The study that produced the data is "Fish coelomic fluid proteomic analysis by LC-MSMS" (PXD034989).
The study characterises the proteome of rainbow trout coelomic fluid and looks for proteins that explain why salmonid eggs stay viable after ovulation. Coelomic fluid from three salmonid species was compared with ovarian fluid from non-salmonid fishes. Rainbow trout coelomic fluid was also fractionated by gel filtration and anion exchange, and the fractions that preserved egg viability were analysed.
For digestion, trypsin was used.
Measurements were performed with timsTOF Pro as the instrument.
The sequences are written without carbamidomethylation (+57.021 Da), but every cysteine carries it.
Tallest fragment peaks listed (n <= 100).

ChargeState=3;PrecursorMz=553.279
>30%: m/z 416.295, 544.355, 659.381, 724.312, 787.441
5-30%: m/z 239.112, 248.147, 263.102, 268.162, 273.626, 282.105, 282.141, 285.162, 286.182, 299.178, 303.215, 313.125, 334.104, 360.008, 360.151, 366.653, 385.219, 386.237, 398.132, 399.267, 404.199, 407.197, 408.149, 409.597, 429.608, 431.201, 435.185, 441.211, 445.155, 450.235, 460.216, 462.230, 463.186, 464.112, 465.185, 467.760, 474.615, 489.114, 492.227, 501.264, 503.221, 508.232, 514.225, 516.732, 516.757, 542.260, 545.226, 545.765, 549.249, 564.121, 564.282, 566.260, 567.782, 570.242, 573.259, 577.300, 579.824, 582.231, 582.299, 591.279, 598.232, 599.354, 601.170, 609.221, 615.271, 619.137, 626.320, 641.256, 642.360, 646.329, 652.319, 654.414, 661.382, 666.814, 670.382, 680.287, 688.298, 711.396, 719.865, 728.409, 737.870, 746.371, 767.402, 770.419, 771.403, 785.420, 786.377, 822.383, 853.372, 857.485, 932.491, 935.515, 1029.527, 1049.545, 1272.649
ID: KYDTTDFQDGALKR, probability 0.99
PTMs: none
Monoisotopic mass: 1656.8107 Da
Backbone bonds with an ion: 9 of 13
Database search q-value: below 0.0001
Stretches of unproven order: K1-D3, G10-A11, K13-R14
Ion assignments: 724.31 b6, 659.38 y6, 544.36 y5, 787.44 y7, 416.30 y3, 770.42 y7-NH3, 642.36 y6-NH3, 407.20 b3, 263.10 internal DF, 591.28 b5-H2O, 286.18 y2-NH3, 385.22 y7-H2O++, 467.76 y8++, 399.27 y3-NH3, 626.32 y11++, 516.76 y9-NH3++, 1049.55 y9, 853.37 b7-H2O, 303.22 y2, 508.23 b4